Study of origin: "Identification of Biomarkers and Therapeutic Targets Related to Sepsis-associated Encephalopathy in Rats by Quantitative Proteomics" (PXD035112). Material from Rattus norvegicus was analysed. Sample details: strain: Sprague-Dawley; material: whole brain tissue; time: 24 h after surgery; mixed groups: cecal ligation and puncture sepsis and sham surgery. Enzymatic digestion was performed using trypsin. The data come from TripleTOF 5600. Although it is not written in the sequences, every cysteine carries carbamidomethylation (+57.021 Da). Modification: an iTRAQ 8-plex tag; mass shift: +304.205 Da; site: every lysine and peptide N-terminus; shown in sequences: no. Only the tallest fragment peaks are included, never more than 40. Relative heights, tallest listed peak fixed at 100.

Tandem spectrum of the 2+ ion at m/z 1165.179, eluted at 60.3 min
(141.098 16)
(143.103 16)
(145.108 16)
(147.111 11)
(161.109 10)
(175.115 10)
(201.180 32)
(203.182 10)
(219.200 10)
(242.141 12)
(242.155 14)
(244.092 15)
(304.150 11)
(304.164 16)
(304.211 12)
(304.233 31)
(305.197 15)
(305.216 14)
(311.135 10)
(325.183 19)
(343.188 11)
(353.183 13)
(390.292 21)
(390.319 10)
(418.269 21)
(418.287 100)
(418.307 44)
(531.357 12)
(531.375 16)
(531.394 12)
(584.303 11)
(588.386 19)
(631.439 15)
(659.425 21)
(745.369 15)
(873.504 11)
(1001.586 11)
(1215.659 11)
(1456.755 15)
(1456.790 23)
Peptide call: IIGAVDQIQLTQAQLEER, probability 90%
Mods: only the fixed ones | Source protein: Caveolae-associated protein 1 (Cavin1, P85125)
Annotation: y(1) (175.115) | y(2) (304.164) | y(6) (745.369) | y(12) (1456.790) | b(1) (418.287) | b(2) (531.375) | b(4) (659.425) | b(7) (1001.586) | a(1) (390.292) | a(4) (631.439)